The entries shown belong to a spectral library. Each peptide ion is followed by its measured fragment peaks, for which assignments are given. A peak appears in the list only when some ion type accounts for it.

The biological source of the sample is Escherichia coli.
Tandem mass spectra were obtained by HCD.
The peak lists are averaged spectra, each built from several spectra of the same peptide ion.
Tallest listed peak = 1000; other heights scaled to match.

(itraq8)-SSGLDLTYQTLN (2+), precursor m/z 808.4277
    {101.072, 208} "imm. Q"
    {133.061, 354} "y1"
    {136.076, 1000} "imm. Y"
    {229.120, 167} "y2-NH3"
    {246.146, 142} "y2"
    {305.211, 241} "intact tag"
    {330.166, 107} "y3-NH3"
    {347.192, 37} "y3"
    {375.165, 197} "internal TYQ-H2O"
    {392.243, 169} "b1"
    {393.178, 43} "internal TYQ"
    {479.274, 38} "b2"
    {536.297, 131} "b3"
    {649.376, 175} "b4"
    {764.408, 666} "b5"
    {877.492, 339} "b6"
    {960.527, 356} "b7-H2O"
    {978.539, 417} "b7"
    {1123.588, 80} "b8-H2O"
    {1141.599, 129} "b8"
    {1353.672, 37} "b10-NH3"
P(correct): 99%